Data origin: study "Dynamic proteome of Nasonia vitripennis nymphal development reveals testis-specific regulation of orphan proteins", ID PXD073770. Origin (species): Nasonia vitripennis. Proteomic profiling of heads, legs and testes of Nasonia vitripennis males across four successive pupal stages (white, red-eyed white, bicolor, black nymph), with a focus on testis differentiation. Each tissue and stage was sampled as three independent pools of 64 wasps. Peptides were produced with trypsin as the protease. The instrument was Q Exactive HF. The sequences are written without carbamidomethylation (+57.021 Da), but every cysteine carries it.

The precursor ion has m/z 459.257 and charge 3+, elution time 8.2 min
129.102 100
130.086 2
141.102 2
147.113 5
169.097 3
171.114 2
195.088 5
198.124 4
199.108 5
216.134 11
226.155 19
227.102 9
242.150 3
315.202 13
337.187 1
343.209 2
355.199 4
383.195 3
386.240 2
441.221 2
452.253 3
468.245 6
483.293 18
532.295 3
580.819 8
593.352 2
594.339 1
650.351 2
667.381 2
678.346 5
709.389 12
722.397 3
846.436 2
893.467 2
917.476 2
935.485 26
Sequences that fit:
  SKPKPEPEPAPAK, almost certain, 99%
Modifications: none; Theoretical neutral mass: 1374.7507 Da; Intensity explained: 92%; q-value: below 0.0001; Source protein: Uncharacterized protein (100117084, A0A7M7QRM4); Protein positions: 54-66; Precursor neutral mass: 1374.749 Da; Order taken from the database: S1-K2, P5-E6, P7-E8, P11-A12
Assigned peaks:
129.102  y(1)-H2O
935.485  y(9)
226.155  int. KP
483.293  y(5)
315.202  y(3)
709.389  y(7)
216.134  b(2)
227.102  int. PE
580.819  y(11)(2+)
468.245  y(9)(2+)
199.108  b(2)-NH3
678.346  int. PKPEPE
147.113  y(1)
355.199  y(7)(2+)
198.124  b(2)-H2O
532.295  y(10)(2+)
452.253  int. PKPE
242.150  y(5)(2+)
169.097  int. PA
667.381  b(6)
917.476  y(9)-H2O
130.086  y(1)-NH3
893.467  b(8)
650.351  b(6)-NH3
386.240  y(4)
141.102  int. PA-CO
337.187  int. PAPA